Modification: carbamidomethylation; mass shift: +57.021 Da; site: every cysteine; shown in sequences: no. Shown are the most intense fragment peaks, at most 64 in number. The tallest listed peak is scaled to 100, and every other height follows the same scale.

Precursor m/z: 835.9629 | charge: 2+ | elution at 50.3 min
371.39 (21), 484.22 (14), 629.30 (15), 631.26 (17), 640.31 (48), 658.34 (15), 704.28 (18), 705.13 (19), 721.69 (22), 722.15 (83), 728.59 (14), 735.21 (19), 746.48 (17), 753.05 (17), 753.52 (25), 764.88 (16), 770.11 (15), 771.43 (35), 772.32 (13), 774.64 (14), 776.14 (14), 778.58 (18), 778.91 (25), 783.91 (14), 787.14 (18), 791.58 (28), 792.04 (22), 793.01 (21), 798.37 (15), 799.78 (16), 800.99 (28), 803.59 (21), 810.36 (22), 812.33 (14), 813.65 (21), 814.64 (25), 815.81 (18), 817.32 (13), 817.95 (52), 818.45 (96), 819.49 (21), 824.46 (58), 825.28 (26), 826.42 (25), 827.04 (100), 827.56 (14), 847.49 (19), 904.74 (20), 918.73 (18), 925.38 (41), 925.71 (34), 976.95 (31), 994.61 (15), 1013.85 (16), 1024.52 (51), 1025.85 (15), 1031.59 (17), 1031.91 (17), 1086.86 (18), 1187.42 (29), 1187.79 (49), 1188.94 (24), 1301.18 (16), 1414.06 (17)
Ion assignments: 827.04 precursor-H2O(2+); 824.46 y8; 1024.52 y10; 1187.79 y11; 640.31 y6; 925.38 y9; 771.43 y14(2+); 825.28 y8 isotope; 753.52 y7; 1188.94 y11 isotope; 371.39 b3; 847.49 b7; 918.73 b8; 1031.59 b9; 746.48 b6; 629.30 b5-H2O; 484.22 b4; 728.59 b6-H2O
Match: EKLIYVTALYSGTGR (99%)
Theoretical neutral mass: 1669.9039 Da
Explained intensity: 36%
Bonds covered: 8 of 14
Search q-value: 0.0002
Measured neutral mass: 1669.911 Da

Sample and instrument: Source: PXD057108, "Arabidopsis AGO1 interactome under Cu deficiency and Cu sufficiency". Sample source (organism): Arabidopsis thaliana. The sample: strain: Col-0; material: seedlings; time: 12 days growth; extract: Strep-Tactin affinity purification of TST-AGO1 complexes. Digestion: trypsin. Mass spectrometer Orbitrap Fusion, fragmentation CID. Fragment tolerance: 0.5 m/z.